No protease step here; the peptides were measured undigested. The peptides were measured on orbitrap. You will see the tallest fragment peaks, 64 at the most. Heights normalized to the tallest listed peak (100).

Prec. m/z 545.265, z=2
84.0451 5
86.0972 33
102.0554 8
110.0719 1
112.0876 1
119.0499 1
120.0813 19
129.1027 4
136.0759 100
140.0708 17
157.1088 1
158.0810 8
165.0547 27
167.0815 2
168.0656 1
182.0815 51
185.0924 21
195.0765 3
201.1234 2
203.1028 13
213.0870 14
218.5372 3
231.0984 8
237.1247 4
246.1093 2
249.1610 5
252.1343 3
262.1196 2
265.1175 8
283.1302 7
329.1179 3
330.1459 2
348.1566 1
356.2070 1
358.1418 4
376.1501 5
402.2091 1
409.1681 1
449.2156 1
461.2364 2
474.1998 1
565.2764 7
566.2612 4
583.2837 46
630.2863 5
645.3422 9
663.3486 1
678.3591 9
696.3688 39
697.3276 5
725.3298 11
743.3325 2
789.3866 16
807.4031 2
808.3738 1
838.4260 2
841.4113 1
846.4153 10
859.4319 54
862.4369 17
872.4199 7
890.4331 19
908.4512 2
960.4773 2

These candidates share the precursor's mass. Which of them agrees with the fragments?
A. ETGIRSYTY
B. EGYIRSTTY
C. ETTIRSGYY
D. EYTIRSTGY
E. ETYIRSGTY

Answer: E
b and y ions matched in the spectrum: 7 for A, 5 for B, 5 for C, 6 for D and 10 for E.

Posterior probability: 99%
Annotated peaks: E-H2O immonium = 84.0451, L/I immonium = 86.0972, a1 = 102.0554, R-NH3 immonium = 112.0876, Y immonium = 136.0759, y1 = 182.0815, a2 = 203.1028, b2-H2O = 213.0870, b2 = 231.0984, int(SGT) = 246.1093, y2-H2O = 265.1175, y2 = 283.1302, b3-H2O = 376.1501, int(RSGT) = 402.2091, y4-H2O = 409.1681, y5-H2O = 565.2764, y5-NH3 = 566.2612, y5 = 583.2837, b5-H2O = 645.3422, b5 = 663.3486, y6-H2O = 678.3591, y6 = 696.3688, b7-H2O = 789.3866, b7 = 807.4031, y7 = 859.4319, b8-H2O = 890.4331, b8 = 908.4512, y8 = 960.4773